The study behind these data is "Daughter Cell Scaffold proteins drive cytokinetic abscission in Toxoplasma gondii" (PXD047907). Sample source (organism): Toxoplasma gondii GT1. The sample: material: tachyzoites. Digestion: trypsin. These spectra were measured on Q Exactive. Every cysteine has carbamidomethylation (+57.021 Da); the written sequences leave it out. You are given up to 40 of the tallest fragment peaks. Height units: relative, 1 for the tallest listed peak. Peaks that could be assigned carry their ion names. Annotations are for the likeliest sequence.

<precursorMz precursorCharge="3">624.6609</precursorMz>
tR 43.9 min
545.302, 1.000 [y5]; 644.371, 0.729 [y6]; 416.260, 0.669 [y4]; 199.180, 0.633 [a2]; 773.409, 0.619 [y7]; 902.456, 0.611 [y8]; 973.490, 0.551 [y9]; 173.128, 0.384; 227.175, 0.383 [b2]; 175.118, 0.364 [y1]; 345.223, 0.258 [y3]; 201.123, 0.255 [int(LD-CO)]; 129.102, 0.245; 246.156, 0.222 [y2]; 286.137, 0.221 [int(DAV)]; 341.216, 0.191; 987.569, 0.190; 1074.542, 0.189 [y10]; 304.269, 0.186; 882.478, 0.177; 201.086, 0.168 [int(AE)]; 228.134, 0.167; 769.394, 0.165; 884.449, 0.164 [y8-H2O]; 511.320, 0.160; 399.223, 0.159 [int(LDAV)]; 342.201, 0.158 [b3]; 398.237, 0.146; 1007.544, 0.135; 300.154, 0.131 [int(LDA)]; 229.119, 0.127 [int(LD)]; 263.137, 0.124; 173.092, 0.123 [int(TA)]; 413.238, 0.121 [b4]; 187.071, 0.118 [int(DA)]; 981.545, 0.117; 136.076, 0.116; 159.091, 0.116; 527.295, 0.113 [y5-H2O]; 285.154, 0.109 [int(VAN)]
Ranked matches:
1. LLDAVANTTAEEVEAVAR: high
Calculated monoisotopic mass: 1870.9636 Da; Mass error: -1.5 ppm; Cleavages seen: 13 of 17; Source protein: Peptidase M16 inactive domain-containing protein (TGGT1_214490, S7W5N7); Residues: 1219-1236; Organism: Toxoplasma gondii